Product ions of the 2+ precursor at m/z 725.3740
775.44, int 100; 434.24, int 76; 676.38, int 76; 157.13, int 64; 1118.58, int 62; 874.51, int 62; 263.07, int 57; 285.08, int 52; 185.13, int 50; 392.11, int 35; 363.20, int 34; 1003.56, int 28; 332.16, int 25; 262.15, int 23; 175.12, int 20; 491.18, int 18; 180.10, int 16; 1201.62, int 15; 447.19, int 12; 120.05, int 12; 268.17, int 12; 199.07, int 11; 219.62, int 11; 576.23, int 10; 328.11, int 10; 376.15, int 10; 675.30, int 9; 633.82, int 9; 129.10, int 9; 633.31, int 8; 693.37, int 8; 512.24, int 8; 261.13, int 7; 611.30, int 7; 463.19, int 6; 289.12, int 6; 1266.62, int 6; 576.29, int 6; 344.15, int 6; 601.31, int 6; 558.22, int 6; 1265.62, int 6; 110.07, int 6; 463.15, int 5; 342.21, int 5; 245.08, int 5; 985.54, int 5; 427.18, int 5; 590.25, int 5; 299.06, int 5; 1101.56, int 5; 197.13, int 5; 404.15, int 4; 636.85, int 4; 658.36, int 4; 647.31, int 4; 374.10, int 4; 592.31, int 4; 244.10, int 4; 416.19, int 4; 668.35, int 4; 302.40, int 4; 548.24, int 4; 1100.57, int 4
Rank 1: ALM(ox)DEVVK(gg)ATSR
Probability: 0.99
Lower-ranked matches: none
Molecular formula: C59H104N18O22S
Calculated mass: 1448.7293 Da
Precursor mass error: +2.8 ppm
Backbone bonds with an ion: 10 of 11
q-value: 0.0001
From protein: Phosphoglycerate kinase 1 (PGK1, P00558)
Taxon: Homo sapiens
Measured neutral mass: 1448.733 Da
Stretches of unproven order: A1-L2
Peaks accounted for: 157.13 -> a2, 175.12 -> y1, 185.13 -> b2, 245.08 -> internal DE, 261.13 -> internal LM(ox), 262.15 -> y2, 263.07 -> internal M(ox)D, 268.17 -> b3-CH4SO, 332.16 -> b3, 342.21 -> internal VK(gg), 344.15 -> internal DEV, 363.20 -> y3, 374.10 -> internal M(ox)DE-H2O, 376.15 -> internal LM(ox)D, 392.11 -> internal M(ox)DE, 434.24 -> y4, 447.19 -> b4, 491.18 -> internal M(ox)DEV, 512.24 -> b5-CH4SO, 548.24 -> a5, 558.22 -> b5-H2O, 576.23 -> b5, 601.31 -> y10-CH4SO²⁺, 611.30 -> b6-CH4SO, 633.31 -> y10²⁺, 633.82 -> y10²⁺ M+1, 647.31 -> a6, 658.36 -> y5-H2O, 675.30 -> b6, 676.38 -> y5, 693.37 -> parent-CH4SO²⁺, 775.44 -> y6, 874.51 -> y7, 985.54 -> y8-H2O, 1003.56 -> y8, 1100.57 -> y9-H2O, 1101.56 -> y9-NH3, 1118.58 -> y9, 1201.62 -> y10-CH4SO, 1265.62 -> y10, 1266.62 -> y10 M+1

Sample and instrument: Source organism: Homo sapiens. Proteolysis was carried out with trypsin. The spectra come from Q Exactive, and fragmentation was by HCD.